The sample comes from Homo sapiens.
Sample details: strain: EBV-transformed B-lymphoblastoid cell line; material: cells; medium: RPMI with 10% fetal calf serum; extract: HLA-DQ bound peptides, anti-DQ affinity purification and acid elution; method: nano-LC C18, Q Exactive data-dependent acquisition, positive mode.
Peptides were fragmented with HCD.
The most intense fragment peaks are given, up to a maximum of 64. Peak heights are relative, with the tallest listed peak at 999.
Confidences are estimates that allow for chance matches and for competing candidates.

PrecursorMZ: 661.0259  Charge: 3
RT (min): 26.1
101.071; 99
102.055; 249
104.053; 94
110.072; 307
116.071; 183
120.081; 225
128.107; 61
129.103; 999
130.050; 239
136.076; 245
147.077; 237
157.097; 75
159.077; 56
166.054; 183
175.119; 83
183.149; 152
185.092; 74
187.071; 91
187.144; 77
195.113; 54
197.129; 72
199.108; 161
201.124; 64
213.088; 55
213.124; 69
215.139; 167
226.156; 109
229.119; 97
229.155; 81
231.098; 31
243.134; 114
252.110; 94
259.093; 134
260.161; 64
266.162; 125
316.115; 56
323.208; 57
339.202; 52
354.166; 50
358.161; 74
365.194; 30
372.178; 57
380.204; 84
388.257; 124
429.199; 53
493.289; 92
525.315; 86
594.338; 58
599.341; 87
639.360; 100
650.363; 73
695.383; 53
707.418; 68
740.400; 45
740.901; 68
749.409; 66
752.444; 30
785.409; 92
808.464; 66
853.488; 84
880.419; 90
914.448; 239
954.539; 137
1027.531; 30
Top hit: KVEELEGEITTLNHKLQ
ID confidence: secure
Modifications: none
Calculated monoisotopic mass: 1980.0528 Da
Precursor error: +1.6 ppm
Intensity explained: 39%
Backbone bonds with an ion: 11 of 16
From protein: Bone marrow stromal antigen 2 (BST2, Q10589)
Residues: 112-128
Species: Homo sapiens
Residues whose order the peaks leave open: K1-L5, E6-G7
Explained peaks: 101.07 [immonium Q] | 102.06 [immonium E] | 110.07 [immonium H] | 130.05 [y1-NH3] | 147.08 [y1] | 243.13 [y2-NH3] | 260.16 [y2] | 316.12 [int EGE] | 339.20 [b3-H2O] | 354.17 [int EEL-H2O] | 358.16 [int VEE] | 365.19 [int LNH] | 372.18 [int EEL] | 380.20 [int NHK] | 388.26 [y3] | 429.20 [int ELEG] | 493.29 [int LNHK] | 525.32 [y4] | 599.34 [b5] | 639.36 [y5] | 752.44 [y6] | 785.41 [b7] | 853.49 [y7] | 914.45 [b8] | 954.54 [y8] | 1027.53 [b9]